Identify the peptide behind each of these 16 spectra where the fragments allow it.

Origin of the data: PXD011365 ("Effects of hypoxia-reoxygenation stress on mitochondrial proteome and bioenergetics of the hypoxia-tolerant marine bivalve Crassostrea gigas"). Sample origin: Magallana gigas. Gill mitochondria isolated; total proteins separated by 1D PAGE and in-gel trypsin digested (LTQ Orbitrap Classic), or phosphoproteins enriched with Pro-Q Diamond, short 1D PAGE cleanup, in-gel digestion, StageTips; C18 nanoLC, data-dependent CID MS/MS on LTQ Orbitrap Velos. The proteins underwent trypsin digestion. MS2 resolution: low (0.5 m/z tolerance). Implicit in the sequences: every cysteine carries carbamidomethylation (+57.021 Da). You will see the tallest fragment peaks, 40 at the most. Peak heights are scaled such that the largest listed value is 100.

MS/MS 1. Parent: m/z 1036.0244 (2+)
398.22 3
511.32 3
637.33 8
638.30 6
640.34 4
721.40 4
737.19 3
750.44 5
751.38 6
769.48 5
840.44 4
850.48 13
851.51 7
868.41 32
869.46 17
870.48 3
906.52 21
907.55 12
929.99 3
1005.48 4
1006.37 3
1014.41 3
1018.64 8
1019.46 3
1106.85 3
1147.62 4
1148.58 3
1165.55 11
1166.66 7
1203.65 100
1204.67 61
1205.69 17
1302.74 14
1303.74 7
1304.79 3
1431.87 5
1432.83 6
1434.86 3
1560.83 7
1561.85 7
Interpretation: GPQDIEEVPTVGVIGSGGGFR
Reliability: 99%
Annotation:
398.22 3 <b4>
511.32 3 <b5>
637.33 8 <y7>
638.30 6 <unknown>
640.34 4 <b6>
721.40 4 <unknown>
737.19 3 <unknown>
750.44 5 <y8>
751.38 6 <b7-H2O>
769.48 5 <b7>
840.44 4 <a8>
850.48 13 <b8-H2O>
851.51 7 <unknown>
868.41 32 <b8>
869.46 17 <b8 13C>
870.48 3 <unknown>
906.52 21 <y10>
907.55 12 <y10 13C>
929.99 3 <unknown>
1005.48 4 <y11>
1006.37 3 <y11 13C>
1014.41 3 <unknown>
1018.64 8 <unknown>
1019.46 3 <unknown>
1106.85 3 <unknown>
1147.62 4 <b11-H2O>
1148.58 3 <unknown>
1165.55 11 <b11>
1166.66 7 <b11 13C>
1203.65 100 <y13>
1204.67 61 <y13 13C>
1205.69 17 <unknown>
1302.74 14 <y14>
1303.74 7 <unknown>
1304.79 3 <unknown>
1431.87 5 <y15>
1432.83 6 <y15 13C>
1434.86 3 <b14>
1560.83 7 <unknown>
1561.85 7 <unknown>

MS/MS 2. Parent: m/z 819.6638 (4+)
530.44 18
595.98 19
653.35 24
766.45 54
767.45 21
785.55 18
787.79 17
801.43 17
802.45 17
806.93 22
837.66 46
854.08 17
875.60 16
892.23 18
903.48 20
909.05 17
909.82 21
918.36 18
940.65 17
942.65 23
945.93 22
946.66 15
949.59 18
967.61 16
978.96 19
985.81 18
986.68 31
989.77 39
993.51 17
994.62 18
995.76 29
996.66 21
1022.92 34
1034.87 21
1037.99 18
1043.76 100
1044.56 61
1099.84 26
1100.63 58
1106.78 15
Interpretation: NNLSFIETSALDSTNVETAFQNILTEIYK
Reliability: 90%
Annotation:
530.44 18 <unknown>
595.98 19 <unknown>
653.35 24 <y5>
766.45 54 <y6>
767.45 21 <y6 13C>
785.55 18 <y13²⁺>
787.79 17 <unknown>
801.43 17 <b7-NH3>
802.45 17 <unknown>
806.93 22 <unknown>
837.66 46 <unknown>
854.08 17 <b16²⁺>
875.60 16 <unknown>
892.23 18 <y15²⁺>
903.48 20 <unknown>
909.05 17 <unknown>
909.82 21 <unknown>
918.36 18 <b17²⁺>
940.65 17 <unknown>
942.65 23 <y16²⁺>
945.93 22 <unknown>
946.66 15 <unknown>
949.59 18 <unknown>
967.61 16 <unknown>
978.96 19 <unknown>
985.81 18 <unknown>
986.68 31 <unknown>
989.77 39 <unknown>
993.51 17 <y8>
994.62 18 <unknown>
995.76 29 <unknown>
996.66 21 <unknown>
1022.92 34 <unknown>
1034.87 21 <unknown>
1037.99 18 <unknown>
1043.76 100 <y18²⁺>
1044.56 61 <unknown>
1099.84 26 <unknown>
1100.63 58 <unknown>
1106.78 15 <unknown>

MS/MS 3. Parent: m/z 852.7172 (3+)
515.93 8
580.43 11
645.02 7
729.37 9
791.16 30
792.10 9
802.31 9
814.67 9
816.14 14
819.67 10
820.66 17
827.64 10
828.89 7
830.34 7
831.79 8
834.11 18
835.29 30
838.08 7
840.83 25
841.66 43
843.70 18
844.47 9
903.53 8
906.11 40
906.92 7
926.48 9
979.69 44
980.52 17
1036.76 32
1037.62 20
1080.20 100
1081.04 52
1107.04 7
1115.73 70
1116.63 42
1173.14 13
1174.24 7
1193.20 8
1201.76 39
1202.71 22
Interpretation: GPGDASNFDDYEEEPLRISSTEK
Reliability: 99%
Annotation:
515.93 8 <y9²⁺>
580.43 11 <y10²⁺>
645.02 7 <y11²⁺>
729.37 9 <b8-NH3>
791.16 30 <y13²⁺>
792.10 9 <unknown>
802.31 9 <unknown>
814.67 9 <unknown>
816.14 14 <unknown>
819.67 10 <unknown>
820.66 17 <y7>
827.64 10 <unknown>
828.89 7 <unknown>
830.34 7 <unknown>
831.79 8 <unknown>
834.11 18 <y22³⁺>
835.29 30 <unknown>
838.08 7 <unknown>
840.83 25 <unknown>
841.66 43 <unknown>
843.70 18 <unknown>
844.47 9 <unknown>
903.53 8 <unknown>
906.11 40 <y15²⁺>
906.92 7 <unknown>
926.48 9 <unknown>
979.69 44 <y16²⁺>
980.52 17 <unknown>
1036.76 32 <y17²⁺>
1037.62 20 <unknown>
1080.20 100 <y18²⁺>
1081.04 52 <unknown>
1107.04 7 <unknown>
1115.73 70 <y19²⁺>
1116.63 42 <unknown>
1173.14 13 <y20²⁺>
1174.24 7 <unknown>
1193.20 8 <unknown>
1201.76 39 <y21²⁺>
1202.71 22 <unknown>

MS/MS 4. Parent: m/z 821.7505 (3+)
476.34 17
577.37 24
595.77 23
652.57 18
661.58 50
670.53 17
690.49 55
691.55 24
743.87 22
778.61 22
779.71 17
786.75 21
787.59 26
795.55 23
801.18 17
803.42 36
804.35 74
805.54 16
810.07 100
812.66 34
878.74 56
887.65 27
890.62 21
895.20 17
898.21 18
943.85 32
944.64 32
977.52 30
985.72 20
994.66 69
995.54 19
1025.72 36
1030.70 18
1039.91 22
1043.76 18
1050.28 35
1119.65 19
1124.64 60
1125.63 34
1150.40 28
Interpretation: QEAPDQSGPQTSIFSSIITESIK
Reliability: 90%
Annotation:
476.34 17 <y4>
577.37 24 <y5>
595.77 23 <unknown>
652.57 18 <unknown>
661.58 50 <b13-H2O²⁺>
670.53 17 <b13²⁺>
690.49 55 <y6>
691.55 24 <y6 13C>
743.87 22 <b14²⁺>
778.61 22 <b15-H2O²⁺>
779.71 17 <unknown>
786.75 21 <unknown>
787.59 26 <b15²⁺>
795.55 23 <unknown>
801.18 17 <unknown>
803.42 36 <y7>
804.35 74 <unknown>
805.54 16 <unknown>
810.07 100 <unknown>
812.66 34 <unknown>
878.74 56 <unknown>
887.65 27 <b17²⁺>
890.62 21 <y8>
895.20 17 <unknown>
898.21 18 <y17²⁺>
943.85 32 <b18²⁺>
944.64 32 <unknown>
977.52 30 <y9>
985.72 20 <b19-H2O²⁺>
994.66 69 <b19²⁺>
995.54 19 <unknown>
1025.72 36 <unknown>
1030.70 18 <unknown>
1039.91 22 <unknown>
1043.76 18 <unknown>
1050.28 35 <b20-H2O²⁺>
1119.65 19 <unknown>
1124.64 60 <y10>
1125.63 34 <y10 13C>
1150.40 28 <unknown>

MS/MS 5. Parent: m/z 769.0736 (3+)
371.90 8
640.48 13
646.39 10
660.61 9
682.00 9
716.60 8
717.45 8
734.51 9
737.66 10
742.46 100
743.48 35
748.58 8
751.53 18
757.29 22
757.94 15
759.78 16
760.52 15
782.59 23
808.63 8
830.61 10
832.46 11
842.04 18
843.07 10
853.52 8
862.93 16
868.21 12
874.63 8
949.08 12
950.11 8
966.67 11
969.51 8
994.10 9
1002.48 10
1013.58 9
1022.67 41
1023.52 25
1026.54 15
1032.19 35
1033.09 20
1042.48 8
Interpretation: EDPHGPSISLFVGNLPTGLAQR
Reliability: 90%
Annotation:
371.90 8 <y7²⁺>
640.48 13 <b12²⁺>
646.39 10 <unknown>
660.61 9 <unknown>
682.00 9 <unknown>
716.60 8 <unknown>
717.45 8 <unknown>
734.51 9 <unknown>
737.66 10 <unknown>
742.46 100 <y7>
743.48 35 <y7 13C>
748.58 8 <unknown>
751.53 18 <unknown>
757.29 22 <unknown>
757.94 15 <unknown>
759.78 16 <unknown>
760.52 15 <unknown>
782.59 23 <b15²⁺>
808.63 8 <unknown>
830.61 10 <unknown>
832.46 11 <unknown>
842.04 18 <unknown>
843.07 10 <unknown>
853.52 8 <unknown>
862.93 16 <unknown>
868.21 12 <unknown>
874.63 8 <unknown>
949.08 12 <unknown>
950.11 8 <unknown>
966.67 11 <b19²⁺>
969.51 8 <y9>
994.10 9 <unknown>
1002.48 10 <b20²⁺>
1013.58 9 <unknown>
1022.67 41 <unknown>
1023.52 25 <unknown>
1026.54 15 <y10>
1032.19 35 <unknown>
1033.09 20 <unknown>
1042.48 8 <unknown>

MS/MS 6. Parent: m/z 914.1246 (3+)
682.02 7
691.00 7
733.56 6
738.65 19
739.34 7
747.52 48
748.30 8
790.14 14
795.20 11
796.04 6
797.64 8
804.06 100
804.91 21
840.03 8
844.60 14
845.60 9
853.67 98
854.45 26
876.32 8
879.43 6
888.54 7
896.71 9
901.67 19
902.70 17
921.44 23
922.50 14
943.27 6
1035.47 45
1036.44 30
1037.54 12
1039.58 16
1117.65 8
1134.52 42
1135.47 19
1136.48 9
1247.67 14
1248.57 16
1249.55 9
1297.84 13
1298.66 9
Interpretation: CKDDVFTHLYTLIVNPDNSYVVK
Reliability: 90%
Annotation:
682.02 7 <b11-H2O²⁺>
691.00 7 <b11²⁺>
733.56 6 <unknown>
738.65 19 <unknown>
739.34 7 <unknown>
747.52 48 <b12²⁺>
748.30 8 <unknown>
790.14 14 <unknown>
795.20 11 <unknown>
796.04 6 <unknown>
797.64 8 <unknown>
804.06 100 <b13²⁺>
804.91 21 <unknown>
840.03 8 <unknown>
844.60 14 <b14-H2O²⁺>
845.60 9 <unknown>
853.67 98 <b14²⁺>
854.45 26 <unknown>
876.32 8 <unknown>
879.43 6 <unknown>
888.54 7 <unknown>
896.71 9 <unknown>
901.67 19 <b15-H2O²⁺>
902.70 17 <unknown>
921.44 23 <y8>
922.50 14 <y8 13C>
943.27 6 <unknown>
1035.47 45 <y9>
1036.44 30 <y9 13C>
1037.54 12 <unknown>
1039.58 16 <unknown>
1117.65 8 <unknown>
1134.52 42 <y10>
1135.47 19 <y10 13C>
1136.48 9 <unknown>
1247.67 14 <y11>
1248.57 16 <b21²⁺>
1249.55 9 <unknown>
1297.84 13 <b22²⁺>
1298.66 9 <unknown>

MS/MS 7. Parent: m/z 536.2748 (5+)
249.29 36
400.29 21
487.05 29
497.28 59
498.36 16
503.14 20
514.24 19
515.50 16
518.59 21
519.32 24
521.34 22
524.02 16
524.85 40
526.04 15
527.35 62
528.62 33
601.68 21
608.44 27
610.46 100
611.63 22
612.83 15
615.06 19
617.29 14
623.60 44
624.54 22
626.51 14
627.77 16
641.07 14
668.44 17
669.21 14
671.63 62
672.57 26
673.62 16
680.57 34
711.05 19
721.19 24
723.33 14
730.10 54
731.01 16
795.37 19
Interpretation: VISLTDDTSKVSLVYGQMNEPPGAR
Reliability: 90%
Annotation:
249.29 36 <y5²⁺>
400.29 21 <y4>
487.05 29 <unknown>
497.28 59 <y5>
498.36 16 <y5 13C>
503.14 20 <unknown>
514.24 19 <b5>
515.50 16 <unknown>
518.59 21 <unknown>
519.32 24 <unknown>
521.34 22 <unknown>
524.02 16 <unknown>
524.85 40 <unknown>
526.04 15 <unknown>
527.35 62 <unknown>
528.62 33 <unknown>
601.68 21 <unknown>
608.44 27 <unknown>
610.46 100 <y11²⁺>
611.63 22 <unknown>
612.83 15 <unknown>
615.06 19 <b12-H2O²⁺>
617.29 14 <unknown>
623.60 44 <b12²⁺>
624.54 22 <unknown>
626.51 14 <y6>
627.77 16 <unknown>
641.07 14 <unknown>
668.44 17 <unknown>
669.21 14 <unknown>
671.63 62 <unknown>
672.57 26 <unknown>
673.62 16 <unknown>
680.57 34 <b13²⁺>
711.05 19 <unknown>
721.19 24 <unknown>
723.33 14 <y7-NH3>
730.10 54 <b14²⁺>
731.01 16 <unknown>
795.37 19 <unknown>

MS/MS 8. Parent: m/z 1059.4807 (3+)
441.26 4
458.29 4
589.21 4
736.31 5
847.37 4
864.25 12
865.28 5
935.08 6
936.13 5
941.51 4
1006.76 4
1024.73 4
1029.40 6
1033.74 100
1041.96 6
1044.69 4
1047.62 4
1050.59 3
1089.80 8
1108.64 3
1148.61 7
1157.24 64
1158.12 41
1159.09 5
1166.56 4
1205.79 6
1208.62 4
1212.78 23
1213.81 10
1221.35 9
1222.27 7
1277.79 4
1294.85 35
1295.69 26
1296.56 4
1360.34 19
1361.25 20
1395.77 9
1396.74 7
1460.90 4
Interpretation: CPEAMFQPSFLGMESSGLHETTFNSIMK
Reliability: 80%
Runners-up: CPEAMFQPSFLGMESAGIHETTYNSIMK, probability 5%
The fragments do not clearly separate these candidates.
Annotation, taking the likeliest candidate:
441.26 4 <unknown>
458.29 4 <b4>
589.21 4 <b5>
736.31 5 <b6>
847.37 4 <b7-NH3>
864.25 12 <b7>
865.28 5 <b7 13C>
935.08 6 <y17²⁺>
936.13 5 <unknown>
941.51 4 <y8>
1006.76 4 <unknown>
1024.73 4 <unknown>
1029.40 6 <unknown>
1033.74 100 <unknown>
1041.96 6 <unknown>
1044.69 4 <unknown>
1047.62 4 <unknown>
1050.59 3 <unknown>
1089.80 8 <unknown>
1108.64 3 <y20²⁺>
1148.61 7 <unknown>
1157.24 64 <y21²⁺>
1158.12 41 <unknown>
1159.09 5 <unknown>
1166.56 4 <unknown>
1205.79 6 <unknown>
1208.62 4 <unknown>
1212.78 23 <unknown>
1213.81 10 <unknown>
1221.35 9 <y22²⁺>
1222.27 7 <unknown>
1277.79 4 <unknown>
1294.85 35 <y23²⁺>
1295.69 26 <unknown>
1296.56 4 <unknown>
1360.34 19 <y24²⁺>
1361.25 20 <unknown>
1395.77 9 <y25²⁺>
1396.74 7 <unknown>
1460.90 4 <unknown>

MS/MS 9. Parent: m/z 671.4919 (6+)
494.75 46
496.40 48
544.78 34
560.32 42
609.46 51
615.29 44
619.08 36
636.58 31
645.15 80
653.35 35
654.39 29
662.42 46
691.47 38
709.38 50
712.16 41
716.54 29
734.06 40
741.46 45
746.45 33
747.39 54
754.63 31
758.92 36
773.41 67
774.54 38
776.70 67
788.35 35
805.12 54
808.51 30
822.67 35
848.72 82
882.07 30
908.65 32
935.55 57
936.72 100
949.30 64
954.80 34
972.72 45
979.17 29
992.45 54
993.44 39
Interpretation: WVHPEIDNPEYTPDSNLYKYDDIGAVGFDLWQVK
Reliability: 90%
Annotation:
494.75 46 <unknown>
496.40 48 <b8²⁺>
544.78 34 <unknown>
560.32 42 <y4>
609.46 51 <b10²⁺>
615.29 44 <unknown>
619.08 36 <unknown>
636.58 31 <unknown>
645.15 80 <unknown>
653.35 35 <unknown>
654.39 29 <unknown>
662.42 46 <unknown>
691.47 38 <unknown>
709.38 50 <unknown>
712.16 41 <unknown>
716.54 29 <unknown>
734.06 40 <unknown>
741.46 45 <b12²⁺>
746.45 33 <unknown>
747.39 54 <unknown>
754.63 31 <unknown>
758.92 36 <unknown>
773.41 67 <unknown>
774.54 38 <unknown>
776.70 67 <unknown>
788.35 35 <y6>
805.12 54 <unknown>
808.51 30 <unknown>
822.67 35 <unknown>
848.72 82 <unknown>
882.07 30 <unknown>
908.65 32 <unknown>
935.55 57 <y7>
936.72 100 <unknown>
949.30 64 <unknown>
954.80 34 <unknown>
972.72 45 <unknown>
979.17 29 <unknown>
992.45 54 <y8>
993.44 39 <y8 13C>

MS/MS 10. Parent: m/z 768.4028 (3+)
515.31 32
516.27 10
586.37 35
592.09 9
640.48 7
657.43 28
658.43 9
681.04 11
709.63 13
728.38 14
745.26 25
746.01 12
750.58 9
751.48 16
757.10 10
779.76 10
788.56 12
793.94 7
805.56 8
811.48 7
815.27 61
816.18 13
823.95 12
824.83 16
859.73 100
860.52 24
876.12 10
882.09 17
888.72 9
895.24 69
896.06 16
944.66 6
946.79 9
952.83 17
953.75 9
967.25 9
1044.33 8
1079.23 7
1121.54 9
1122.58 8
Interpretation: LASVPSGGPAAAAAPAAGASAAAPAEAK
Reliability: 90%
Annotation:
515.31 32 <y5>
516.27 10 <y5 13C>
586.37 35 <y6>
592.09 9 <y14²⁺>
640.48 7 <y7-NH3>
657.43 28 <y7>
658.43 9 <y7 13C>
681.04 11 <b17²⁺>
709.63 13 <b18²⁺>
728.38 14 <y8>
745.26 25 <b19²⁺>
746.01 12 <unknown>
750.58 9 <unknown>
751.48 16 <unknown>
757.10 10 <unknown>
779.76 10 <unknown>
788.56 12 <b20²⁺>
793.94 7 <unknown>
805.56 8 <unknown>
811.48 7 <unknown>
815.27 61 <y9 or b21-H2O²⁺>
816.18 13 <unknown>
823.95 12 <b21²⁺>
824.83 16 <unknown>
859.73 100 <b22²⁺>
860.52 24 <unknown>
876.12 10 <unknown>
882.09 17 <unknown>
888.72 9 <unknown>
895.24 69 <b23²⁺>
896.06 16 <unknown>
944.66 6 <unknown>
946.79 9 <unknown>
952.83 17 <unknown>
953.75 9 <unknown>
967.25 9 <y24²⁺>
1044.33 8 <unknown>
1079.23 7 <b27²⁺>
1121.54 9 <b14>
1122.58 8 <b14 13C>

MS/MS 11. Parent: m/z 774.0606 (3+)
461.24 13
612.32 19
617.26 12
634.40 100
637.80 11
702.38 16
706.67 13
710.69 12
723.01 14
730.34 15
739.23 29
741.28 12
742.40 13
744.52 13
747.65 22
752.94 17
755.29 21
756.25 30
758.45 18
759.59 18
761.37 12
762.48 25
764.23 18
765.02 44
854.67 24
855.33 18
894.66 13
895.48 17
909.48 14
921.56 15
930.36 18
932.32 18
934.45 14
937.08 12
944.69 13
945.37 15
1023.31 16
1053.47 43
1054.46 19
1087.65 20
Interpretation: KVIISAPSADAPM(+15.99)FVCGVNAEK
Reliability: 90%
Annotation:
461.24 13 <y4>
612.32 19 <b6>
617.26 12 <y6>
634.40 100 <y11²⁺>
637.80 11 <unknown>
702.38 16 <unknown>
706.67 13 <unknown>
710.69 12 <unknown>
723.01 14 <b14²⁺>
730.34 15 <unknown>
739.23 29 <unknown>
741.28 12 <unknown>
742.40 13 <unknown>
744.52 13 <unknown>
747.65 22 <unknown>
752.94 17 <unknown>
755.29 21 <unknown>
756.25 30 <unknown>
758.45 18 <unknown>
759.59 18 <unknown>
761.37 12 <unknown>
762.48 25 <unknown>
764.23 18 <unknown>
765.02 44 <unknown>
854.67 24 <y16²⁺>
855.33 18 <unknown>
894.66 13 <unknown>
895.48 17 <unknown>
909.48 14 <unknown>
921.56 15 <b18-H2O²⁺>
930.36 18 <b18²⁺>
932.32 18 <unknown>
934.45 14 <unknown>
937.08 12 <unknown>
944.69 13 <unknown>
945.37 15 <unknown>
1023.31 16 <y9>
1053.47 43 <b11>
1054.46 19 <b11 13C>
1087.65 20 <b21²⁺ or y21-H2O²⁺>

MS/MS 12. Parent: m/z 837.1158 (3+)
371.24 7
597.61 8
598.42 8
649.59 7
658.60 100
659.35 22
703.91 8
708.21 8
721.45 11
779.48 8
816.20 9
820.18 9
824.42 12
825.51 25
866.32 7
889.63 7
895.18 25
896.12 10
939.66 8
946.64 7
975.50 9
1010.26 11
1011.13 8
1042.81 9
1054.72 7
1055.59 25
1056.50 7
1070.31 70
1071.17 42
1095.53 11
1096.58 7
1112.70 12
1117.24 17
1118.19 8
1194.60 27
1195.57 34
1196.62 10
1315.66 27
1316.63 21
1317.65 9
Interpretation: EAGLPPGVINFVPADGPVFGDVITK
Reliability: 90%
Annotation:
371.24 7 <b4>
597.61 8 <unknown>
598.42 8 <unknown>
649.59 7 <unknown>
658.60 100 <y13²⁺>
659.35 22 <unknown>
703.91 8 <unknown>
708.21 8 <y14²⁺>
721.45 11 <b8>
779.48 8 <y7>
816.20 9 <b17²⁺>
820.18 9 <unknown>
824.42 12 <unknown>
825.51 25 <unknown>
866.32 7 <unknown>
889.63 7 <unknown>
895.18 25 <y17²⁺>
896.12 10 <unknown>
939.66 8 <b19²⁺>
946.64 7 <unknown>
975.50 9 <y9>
1010.26 11 <unknown>
1011.13 8 <unknown>
1042.81 9 <unknown>
1054.72 7 <unknown>
1055.59 25 <unknown>
1056.50 7 <unknown>
1070.31 70 <y21²⁺>
1071.17 42 <unknown>
1095.53 11 <b11>
1096.58 7 <b11 13C>
1112.70 12 <unknown>
1117.24 17 <unknown>
1118.19 8 <unknown>
1194.60 27 <b12>
1195.57 34 <unknown>
1196.62 10 <unknown>
1315.66 27 <y13>
1316.63 21 <y13 13C>
1317.65 9 <unknown>

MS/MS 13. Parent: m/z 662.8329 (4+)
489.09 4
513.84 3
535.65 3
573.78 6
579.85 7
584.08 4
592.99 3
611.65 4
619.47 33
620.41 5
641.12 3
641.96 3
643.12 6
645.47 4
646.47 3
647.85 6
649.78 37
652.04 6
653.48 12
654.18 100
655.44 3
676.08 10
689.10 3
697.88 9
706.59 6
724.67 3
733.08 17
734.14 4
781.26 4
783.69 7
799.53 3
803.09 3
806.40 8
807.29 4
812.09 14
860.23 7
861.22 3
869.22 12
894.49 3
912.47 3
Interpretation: EGDRIVEINGTNIGNENHQQVVGR
Reliability: 90%
Annotation:
489.09 4 <unknown>
513.84 3 <unknown>
535.65 3 <unknown>
573.78 6 <unknown>
579.85 7 <unknown>
584.08 4 <unknown>
592.99 3 <unknown>
611.65 4 <unknown>
619.47 33 <y11²⁺>
620.41 5 <unknown>
641.12 3 <unknown>
641.96 3 <unknown>
643.12 6 <unknown>
645.47 4 <unknown>
646.47 3 <unknown>
647.85 6 <unknown>
649.78 37 <b12²⁺>
652.04 6 <unknown>
653.48 12 <b6-NH3>
654.18 100 <unknown>
655.44 3 <unknown>
676.08 10 <y12²⁺>
689.10 3 <unknown>
697.88 9 <unknown>
706.59 6 <unknown>
724.67 3 <unknown>
733.08 17 <y13²⁺>
734.14 4 <unknown>
781.26 4 <unknown>
783.69 7 <unknown>
799.53 3 <b7>
803.09 3 <unknown>
806.40 8 <unknown>
807.29 4 <unknown>
812.09 14 <y15²⁺>
860.23 7 <unknown>
861.22 3 <unknown>
869.22 12 <y16²⁺>
894.49 3 <b8-H2O>
912.47 3 <b8>

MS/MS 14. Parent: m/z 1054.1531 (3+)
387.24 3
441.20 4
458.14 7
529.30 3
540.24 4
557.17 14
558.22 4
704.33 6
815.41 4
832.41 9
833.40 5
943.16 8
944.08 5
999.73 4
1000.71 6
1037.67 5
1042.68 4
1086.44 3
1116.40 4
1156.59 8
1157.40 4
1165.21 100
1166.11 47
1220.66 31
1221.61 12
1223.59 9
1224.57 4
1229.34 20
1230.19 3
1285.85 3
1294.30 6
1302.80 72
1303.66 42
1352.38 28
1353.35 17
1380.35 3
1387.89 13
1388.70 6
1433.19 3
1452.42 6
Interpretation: CPEAVFQPSFLGMESSGIHETTYNSIMK
Reliability: 90%
Annotation:
387.24 3 <b3>
441.20 4 <unknown>
458.14 7 <b4>
529.30 3 <a5>
540.24 4 <unknown>
557.17 14 <b5>
558.22 4 <b5 13C>
704.33 6 <b6>
815.41 4 <b7-NH3>
832.41 9 <b7>
833.40 5 <b7 13C>
943.16 8 <y17²⁺>
944.08 5 <unknown>
999.73 4 <y18²⁺>
1000.71 6 <unknown>
1037.67 5 <unknown>
1042.68 4 <unknown>
1086.44 3 <y9>
1116.40 4 <y20²⁺>
1156.59 8 <unknown>
1157.40 4 <unknown>
1165.21 100 <y21²⁺>
1166.11 47 <unknown>
1220.66 31 <unknown>
1221.61 12 <unknown>
1223.59 9 <y10>
1224.57 4 <y10 13C>
1229.34 20 <y22²⁺>
1230.19 3 <unknown>
1285.85 3 <unknown>
1294.30 6 <unknown>
1302.80 72 <y23²⁺>
1303.66 42 <unknown>
1352.38 28 <y24²⁺>
1353.35 17 <unknown>
1380.35 3 <unknown>
1387.89 13 <y25²⁺>
1388.70 6 <unknown>
1433.19 3 <b26-H2O²⁺>
1452.42 6 <y26²⁺>

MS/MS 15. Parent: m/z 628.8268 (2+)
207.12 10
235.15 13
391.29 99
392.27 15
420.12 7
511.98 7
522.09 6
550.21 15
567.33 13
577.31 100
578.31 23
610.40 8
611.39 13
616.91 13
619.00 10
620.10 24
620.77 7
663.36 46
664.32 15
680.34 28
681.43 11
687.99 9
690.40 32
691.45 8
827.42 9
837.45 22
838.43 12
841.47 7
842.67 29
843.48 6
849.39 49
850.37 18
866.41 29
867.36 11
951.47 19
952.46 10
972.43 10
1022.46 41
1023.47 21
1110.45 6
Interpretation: YAANFLWPFK
Reliability: 99%
Annotation:
207.12 10 <a2>
235.15 13 <b2>
391.29 99 <y3>
392.27 15 <y3 13C>
420.12 7 <b4>
511.98 7 <y8²⁺>
522.09 6 <unknown>
550.21 15 <b5-NH3>
567.33 13 <b5>
577.31 100 <y4>
578.31 23 <y4 13C>
610.40 8 <unknown>
611.39 13 <unknown>
616.91 13 <unknown>
619.00 10 <unknown>
620.10 24 <prec-H2O²⁺>
620.77 7 <prec-NH3²⁺>
663.36 46 <b6-NH3>
664.32 15 <b6-NH3 13C>
680.34 28 <b6>
681.43 11 <b6 13C>
687.99 9 <unknown>
690.40 32 <y5>
691.45 8 <y5 13C>
827.42 9 <unknown>
837.45 22 <y6>
838.43 12 <y6 13C>
841.47 7 <unknown>
842.67 29 <unknown>
843.48 6 <unknown>
849.39 49 <b7-NH3>
850.37 18 <b7-NH3 13C>
866.41 29 <b7>
867.36 11 <b7 13C>
951.47 19 <y7>
952.46 10 <y7 13C>
972.43 10 <unknown>
1022.46 41 <y8>
1023.47 21 <y8 13C>
1110.45 6 <b9>

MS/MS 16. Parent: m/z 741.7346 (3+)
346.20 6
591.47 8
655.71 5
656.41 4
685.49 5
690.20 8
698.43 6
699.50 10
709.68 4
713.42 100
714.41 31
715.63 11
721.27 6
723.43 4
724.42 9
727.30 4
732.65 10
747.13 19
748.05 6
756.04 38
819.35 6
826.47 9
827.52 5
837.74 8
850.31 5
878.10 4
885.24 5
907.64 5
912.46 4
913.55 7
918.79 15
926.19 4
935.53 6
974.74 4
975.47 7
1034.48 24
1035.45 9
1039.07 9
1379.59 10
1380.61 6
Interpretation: LGPGGLDPVEVFESLPEVLQK
Reliability: 90%
Annotation:
346.20 6 <unknown>
591.47 8 <b12²⁺>
655.71 5 <unknown>
656.41 4 <unknown>
685.49 5 <unknown>
690.20 8 <unknown>
698.43 6 <unknown>
699.50 10 <b14²⁺>
709.68 4 <y12²⁺>
713.42 100 <y6>
714.41 31 <y6 13C>
715.63 11 <unknown>
721.27 6 <unknown>
723.43 4 <unknown>
724.42 9 <unknown>
727.30 4 <unknown>
732.65 10 <unknown>
747.13 19 <b15-H2O²⁺>
748.05 6 <unknown>
756.04 38 <b15²⁺>
819.35 6 <unknown>
826.47 9 <y7>
827.52 5 <y7 13C>
837.74 8 <unknown>
850.31 5 <unknown>
878.10 4 <unknown>
885.24 5 <unknown>
907.64 5 <unknown>
912.46 4 <y16-H2O²⁺>
913.55 7 <y8>
918.79 15 <b18²⁺>
926.19 4 <unknown>
935.53 6 <b10>
974.74 4 <unknown>
975.47 7 <b19²⁺>
1034.48 24 <b11>
1035.45 9 <b11 13C>
1039.07 9 <b20²⁺>
1379.59 10 <b14-H2O>
1380.61 6 <b14-H2O 13C>